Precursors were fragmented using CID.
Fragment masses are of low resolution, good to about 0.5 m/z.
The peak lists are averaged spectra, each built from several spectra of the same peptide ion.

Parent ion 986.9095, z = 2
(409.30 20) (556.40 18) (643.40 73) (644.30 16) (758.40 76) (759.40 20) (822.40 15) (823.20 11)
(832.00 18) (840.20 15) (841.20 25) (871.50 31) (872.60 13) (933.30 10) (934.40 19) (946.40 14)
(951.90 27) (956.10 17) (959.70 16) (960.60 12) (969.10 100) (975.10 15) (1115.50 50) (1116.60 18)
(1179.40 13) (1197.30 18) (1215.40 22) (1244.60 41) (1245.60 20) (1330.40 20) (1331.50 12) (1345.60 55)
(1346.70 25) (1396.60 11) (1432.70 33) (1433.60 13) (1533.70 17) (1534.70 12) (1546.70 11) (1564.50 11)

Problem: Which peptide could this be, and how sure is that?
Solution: YEM[Oxidation]TSTEEDIDSFFSR
Estimated confidence: 99%
Alternative assignments: none close

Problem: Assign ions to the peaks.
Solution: 758.40: y6 | 643.40: y5 | 1345.60: y11 | 1115.50: y9 | 1244.60: y10 | 1432.70: y12 | 871.50: y7 | 841.20: y14++ | 1346.70: y11 M+1 | 1215.40: b10 | 1245.60: y10 M+1 | 1330.40: b11 | 759.40: y6 M+1 | 409.30: y3 | 832.00: y14-H2O++ | 556.40: y4 | 1116.60: y9 M+1 | 1533.70: y13 | 644.30: y5 M+1 | 872.60: y7 M+1 | 1433.60: y12 M+1 | 1534.70: y13 M+1 | 1331.50: b11 M+1 | 1546.70: b13-H2O